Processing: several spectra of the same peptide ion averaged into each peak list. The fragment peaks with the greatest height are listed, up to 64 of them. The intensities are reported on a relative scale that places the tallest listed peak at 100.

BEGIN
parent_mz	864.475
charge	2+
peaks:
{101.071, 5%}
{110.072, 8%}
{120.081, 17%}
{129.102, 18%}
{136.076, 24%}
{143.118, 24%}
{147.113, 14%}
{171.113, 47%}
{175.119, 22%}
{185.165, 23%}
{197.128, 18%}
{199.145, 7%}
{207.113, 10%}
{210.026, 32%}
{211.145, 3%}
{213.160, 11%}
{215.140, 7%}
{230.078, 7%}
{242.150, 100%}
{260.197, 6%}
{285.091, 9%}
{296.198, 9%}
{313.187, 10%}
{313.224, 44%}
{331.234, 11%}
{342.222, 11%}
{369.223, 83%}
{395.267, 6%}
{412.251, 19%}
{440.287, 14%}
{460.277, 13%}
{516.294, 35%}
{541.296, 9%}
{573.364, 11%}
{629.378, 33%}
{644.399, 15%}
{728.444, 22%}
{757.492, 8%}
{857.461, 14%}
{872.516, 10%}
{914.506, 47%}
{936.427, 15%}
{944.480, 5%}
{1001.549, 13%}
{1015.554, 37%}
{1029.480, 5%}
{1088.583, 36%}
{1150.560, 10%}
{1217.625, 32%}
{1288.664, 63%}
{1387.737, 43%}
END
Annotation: 147.113: y1+; 260.197: y2+; 331.234: y3+; 460.277: y4+; 573.364: y5+; 644.399: y6+; 872.516: y8+; 1001.549: y9+; 1088.583: y10+; 1217.625: y11+; 1288.664: y12+; 1387.737: y13+; 171.113: b2+; 242.150: b3+; 440.287: b5+; 129.102: y1-H2O+; 313.224: y3-H2O+; 143.118: a2+; 199.145: internal VV
Ranking:
1. VAAVVAESEDIALEALK, confident, 99%
Formula: C76H130N18O27 | Residues the ladder does not order: V1-A2, D10-I11

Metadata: The sample was prepared from Escherichia coli. Frag. method: HCD.